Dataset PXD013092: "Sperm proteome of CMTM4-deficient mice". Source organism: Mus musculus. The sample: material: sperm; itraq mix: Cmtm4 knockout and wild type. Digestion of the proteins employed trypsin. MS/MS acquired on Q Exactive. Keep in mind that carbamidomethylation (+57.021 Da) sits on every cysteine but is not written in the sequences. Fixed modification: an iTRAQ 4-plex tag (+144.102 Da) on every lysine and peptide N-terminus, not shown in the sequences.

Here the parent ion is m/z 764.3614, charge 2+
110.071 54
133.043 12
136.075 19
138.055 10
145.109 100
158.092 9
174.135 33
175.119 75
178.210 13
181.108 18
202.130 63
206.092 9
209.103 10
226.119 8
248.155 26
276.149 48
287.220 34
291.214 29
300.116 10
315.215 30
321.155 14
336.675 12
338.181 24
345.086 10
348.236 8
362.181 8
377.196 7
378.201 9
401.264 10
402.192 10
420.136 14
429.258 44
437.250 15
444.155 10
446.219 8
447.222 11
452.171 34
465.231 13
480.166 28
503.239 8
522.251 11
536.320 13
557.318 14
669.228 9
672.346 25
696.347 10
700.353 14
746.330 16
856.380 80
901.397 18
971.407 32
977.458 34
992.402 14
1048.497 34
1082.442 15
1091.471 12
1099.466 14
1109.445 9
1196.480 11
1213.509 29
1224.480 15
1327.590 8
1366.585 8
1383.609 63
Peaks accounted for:
immonium C(cam)	133.043
immonium Y	136.075
whole tag	145.109
y1-NH3	158.092
a1	174.135
y1	175.119
b1	202.130
a2	287.220
b2	315.215
y2-NH3	321.155
y2	338.181
a3	401.264
int CCV	420.136
b3	429.258
y3	437.250
y4	536.320
b4	557.318
b5	672.346
y5	696.347
y6	856.380
y7	971.407
b7	992.402
y8-NH3	1082.442
b8	1091.471
y8	1099.466
y9-NH3	1196.480
y9	1213.509
Peptide matches: {"GLNQDCCVVYR": 0.99}
Modifications: only the fixed ones | Molecular formula: C60[13C]3H102N19[15N]O20S2 | Monoisotopic mass: 1526.7092 Da | Precursor mass error: -0.6 ppm | Share of listed intensity explained: 54% | Bonds covered: 10 of 10 | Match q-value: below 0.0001 | From protein: Serine/threonine-protein kinase A-Raf (Araf, P04627) | Protein's organism: Mus musculus | Residues whose order the peaks leave open: none